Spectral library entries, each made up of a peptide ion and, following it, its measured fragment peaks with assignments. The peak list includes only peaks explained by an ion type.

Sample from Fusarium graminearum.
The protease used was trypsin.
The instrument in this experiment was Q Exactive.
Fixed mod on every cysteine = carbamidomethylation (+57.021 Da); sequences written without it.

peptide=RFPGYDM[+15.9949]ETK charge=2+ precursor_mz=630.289
102.056 18 Imm-E
112.087 6 Imm-R-NH3
120.081 5 Imm-F
129.103 41 y(1)-H2O
130.087 20 y(1)-NH3
136.076 7 Imm-Y
147.113 30 y(1)
230.150 11 y(2)-H2O
248.161 40 y(2)
276.184 8 a(2)
460.242 11 y(4)-CH4SO
524.241 8 y(4)
593.324 7 a(5)
598.292 100 p-CH4SO^2
621.313 11 b(5)
719.318 5 b(6)-NH3
736.343 47 b(6)
819.382 10 b(7)-CH4SO
883.377 8 b(7)
892.401 6 y(8)-CH4SO
948.424 24 b(8)-CH4SO
984.426 5 a(8)
1012.418 11 b(8)
1049.477 9 b(9)-CH4SO
Confidence: almost certain

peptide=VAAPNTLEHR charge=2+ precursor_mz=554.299
84.045 3 Imm-E-H2O
86.097 6 Imm-L/I
87.056 4 Imm-N
110.072 6 Imm-H
141.102 5 internal-AP-CO
143.118 35 a(2)
169.098 5 internal-AP
171.113 100 b(2)
175.119 24 y(1)
184.108 4 internal-PN-CO
212.103 21 internal-PN
242.151 9 b(3)
312.179 29 y(2)
313.151 7 internal-PNT
319.174 5 y(5)-H2O^2
376.197 5 y(6)-H2O^2
376.689 4 y(6)-NH3^2
385.201 9 y(6)^2
424.725 16 y(7)-H2O^2
425.217 21 y(7)-NH3^2
433.729 91 y(7)^2
441.221 16 y(3)
460.239 4 y(8)-H2O^2
469.248 23 y(8)^2
655.355 29 y(5)
751.385 3 y(6)-H2O
752.373 6 y(6)-NH3
769.398 39 y(6)
849.428 6 y(7)-NH3
866.449 75 y(7)
937.487 18 y(8)
1008.523 7 y(9)
Confidence: almost certain

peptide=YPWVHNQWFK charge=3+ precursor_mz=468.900
110.072 10 Imm-H
120.081 11 Imm-F
129.103 13 y(1)-H2O
130.087 10 y(1)-NH3
136.076 100 Imm-Y
147.113 13 y(1)
159.092 17 Imm-W
209.140 1 internal-VH-CO
233.129 4 a(2)
237.135 5 internal-VH
243.110 3 b(2)-H2O
252.110 3 internal-HN
256.145 14 internal-PW-CO
261.124 2 b(2)
284.140 21 internal-PW
294.182 8 y(2)
380.169 4 internal-HNQ
383.208 4 internal-PWV
414.546 4 y(9)^3
423.215 3 internal-WVH
429.190 3 b(3)-H2O
430.217 9 y(6)^2
479.748 5 y(7)^2
480.258 6 y(3)
520.268 3 internal-PWVH
564.275 4 y(8)-NH3^2
566.250 4 internal-HNQW
572.788 6 y(8)^2
591.294 3 y(4)-NH3
608.318 3 y(4)
621.313 4 y(9)^2
634.313 2 internal-PWVHN
665.318 4 b(5)-H2O
705.337 2 y(5)-NH3
722.366 10 y(5)
762.374 4 internal-PWVHNQ
859.424 15 y(6)
958.493 8 y(7)
1144.562 2 y(8)
Confidence: almost certain

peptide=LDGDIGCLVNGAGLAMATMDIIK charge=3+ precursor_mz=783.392
171.114 13 internal-IG
172.072 11 internal-NG
175.090 17 internal-AM-CO
201.124 9 a(2)
203.085 10 internal-AM
213.161 4 internal-LV
229.119 16 b(2)
242.151 7 internal-AGL
243.108 6 internal-NGA
247.074 7 internal-MD
260.197 21 y(2)
288.083 8 internal-DGD
300.132 9 internal-NGAG
331.144 12 internal-IGC
348.123 23 internal-TMD
373.282 14 y(3)
401.166 26 b(4)
419.161 21 internal-ATMD
461.207 15 internal-TMDI
488.310 20 y(4)
619.355 23 y(5)
720.400 57 y(6)
731.304 23 b(7)
773.425 15 y(7)-H2O
791.437 98 y(7)
844.389 20 b(8)
922.480 100 y(8)
943.463 24 b(9)
993.513 89 y(9)
1097.504 9 b(11)-NH3
1114.523 27 b(11)
1163.623 25 y(11)
1224.575 11 b(13)-H2O
1225.566 16 b(13)-NH3
1242.585 53 b(13)
Confidence: almost certain